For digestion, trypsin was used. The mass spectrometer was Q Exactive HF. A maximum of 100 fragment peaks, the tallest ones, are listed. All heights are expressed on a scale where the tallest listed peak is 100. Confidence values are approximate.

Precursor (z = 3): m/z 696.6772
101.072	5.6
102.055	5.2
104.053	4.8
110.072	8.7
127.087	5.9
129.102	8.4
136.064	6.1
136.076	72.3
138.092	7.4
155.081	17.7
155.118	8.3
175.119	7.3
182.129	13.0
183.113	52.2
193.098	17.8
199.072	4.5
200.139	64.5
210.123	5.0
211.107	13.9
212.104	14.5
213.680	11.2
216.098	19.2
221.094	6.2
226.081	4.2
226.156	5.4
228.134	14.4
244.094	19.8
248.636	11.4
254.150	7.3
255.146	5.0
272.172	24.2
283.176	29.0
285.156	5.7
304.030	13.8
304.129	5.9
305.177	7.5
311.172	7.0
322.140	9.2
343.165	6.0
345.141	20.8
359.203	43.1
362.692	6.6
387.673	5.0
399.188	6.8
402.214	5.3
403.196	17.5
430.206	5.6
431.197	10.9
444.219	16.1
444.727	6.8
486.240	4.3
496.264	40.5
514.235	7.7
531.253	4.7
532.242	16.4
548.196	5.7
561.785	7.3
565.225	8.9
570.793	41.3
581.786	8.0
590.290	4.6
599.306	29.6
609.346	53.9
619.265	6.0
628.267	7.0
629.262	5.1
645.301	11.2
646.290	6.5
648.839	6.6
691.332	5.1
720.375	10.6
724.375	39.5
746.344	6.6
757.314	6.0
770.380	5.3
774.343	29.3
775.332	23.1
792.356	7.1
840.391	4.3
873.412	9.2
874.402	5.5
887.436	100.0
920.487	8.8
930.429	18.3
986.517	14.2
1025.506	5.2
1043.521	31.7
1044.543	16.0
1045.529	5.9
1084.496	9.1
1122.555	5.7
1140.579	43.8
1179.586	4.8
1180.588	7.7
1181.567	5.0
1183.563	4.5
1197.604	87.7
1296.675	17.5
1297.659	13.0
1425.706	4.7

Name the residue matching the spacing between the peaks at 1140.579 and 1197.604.
The difference is 57.025, which corresponds to glycine (G), residue mass 57.021.

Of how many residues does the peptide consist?
A total of 19 residues.

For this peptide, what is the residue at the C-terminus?
Arginine, R.

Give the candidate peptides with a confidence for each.
QVGYTNEVGPGVYDIHSPR, probability 0.99

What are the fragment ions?
887.44 y_7 | 1197.60 y_11 | 136.08 imm(Y) | 200.14 a_2 | 609.35 y_5 | 1140.58 y_10 | 359.20 y_3 | 570.79 y_10++ | 496.26 y_4 | 724.38 y_6 | 1043.52 y_9 | 599.31 y_11++ | 774.34 b_7-H2O | 272.17 y_2 | 775.33 b_7-NH3 | 345.14 int TNE | 244.09 int NE | 216.10 int TN | 930.43 b_9-H2O | 193.10 int GY-CO | 155.08 int GP | 1296.68 y_12 | 532.24 b_5-NH3 | 444.22 y_7++ | 212.10 int GPG | 228.13 b_2 | 986.52 y_8 | 211.11 b_2-NH3 | 248.64 y_4++ | 645.30 b_6-H2O | 431.20 b_4-NH3 | 322.14 int GYT | 873.41 b_8-H2O | 1084.50 b_11-H2O | 110.07 imm(H) | 1180.59 y_11-NH3 | 305.18 y_5++ | 561.79 y_10-H2O++ | 175.12 y_1 | 254.15 int VGP | 792.36 b_7 | 311.17 int VGPG | 362.69 y_6++ | 648.84 y_12++ | 646.29 b_6-NH3 | 221.09 int GY | 304.13 int GYT-H2O | 127.09 int GP-CO | 1122.56 y_10-H2O | 285.16 b_3 | 430.21 b_4-H2O | 101.07 a_1 | 874.40 b_8-NH3 | 770.38 y_14++ | 1025.51 y_9-H2O | 102.06 imm(E) | 255.15 y_2-NH3 | 210.12 b_2-H2O | 1179.59 y_11-H2O | 1425.71 y_13 | 531.25 b_5-H2O | 1183.56 b_12-H2O | 226.08 int NE-H2O

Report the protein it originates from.
5-methyltetrahydropteroyltriglutamate--homocysteine S-methyltransferase (metE, A0AAI8QHW5), residues 678 to 696.

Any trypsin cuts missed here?
It has none.